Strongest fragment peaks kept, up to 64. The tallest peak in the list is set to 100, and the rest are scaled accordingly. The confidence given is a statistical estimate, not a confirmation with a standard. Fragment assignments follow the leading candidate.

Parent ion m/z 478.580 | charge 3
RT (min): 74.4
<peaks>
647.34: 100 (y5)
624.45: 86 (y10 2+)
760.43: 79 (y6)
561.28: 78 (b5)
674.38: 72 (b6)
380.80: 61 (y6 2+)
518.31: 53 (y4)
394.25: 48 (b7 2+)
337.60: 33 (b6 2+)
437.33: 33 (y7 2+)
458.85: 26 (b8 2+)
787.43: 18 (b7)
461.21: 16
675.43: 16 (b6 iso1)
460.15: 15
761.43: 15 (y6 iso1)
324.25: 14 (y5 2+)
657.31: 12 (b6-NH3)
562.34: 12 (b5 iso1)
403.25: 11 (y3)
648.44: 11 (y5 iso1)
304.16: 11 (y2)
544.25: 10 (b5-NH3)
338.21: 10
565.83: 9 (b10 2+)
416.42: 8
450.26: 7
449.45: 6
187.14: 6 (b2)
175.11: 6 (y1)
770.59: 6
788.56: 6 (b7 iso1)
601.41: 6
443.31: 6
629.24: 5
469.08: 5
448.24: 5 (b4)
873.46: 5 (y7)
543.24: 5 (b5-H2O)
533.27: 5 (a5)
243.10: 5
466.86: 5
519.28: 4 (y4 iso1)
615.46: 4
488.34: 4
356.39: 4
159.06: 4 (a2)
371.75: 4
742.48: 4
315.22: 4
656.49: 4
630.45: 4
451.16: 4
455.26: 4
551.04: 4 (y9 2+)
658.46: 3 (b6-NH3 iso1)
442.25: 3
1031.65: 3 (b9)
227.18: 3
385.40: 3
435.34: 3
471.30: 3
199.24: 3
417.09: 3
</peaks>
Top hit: DAFNILIEDVER
Chance of being right: 99%
Formula: C63H100N16O22; Calculated mass: 1432.7198 Da; Share of listed intensity explained: 84%; Cleavages seen: 10 of 11; Precursor neutral mass: 1432.718 Da

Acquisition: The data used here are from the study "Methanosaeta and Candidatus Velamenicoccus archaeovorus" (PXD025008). Recorded for this sample: run type: fraction series; organism: Methanosaeta and Candidatus Velamenicoccus archaeovorus (enrichment culture); material: cells; medium: methanogenic medium with limonene as carbon source; extract: 10 000 S pellet (10kS cells); fraction: gel slice 01. Digestion protease: trypsin. Fragmentation by CID; spectra measured on LTQ Orbitrap Velos. Fragment m/z values are accurate only to about 0.5.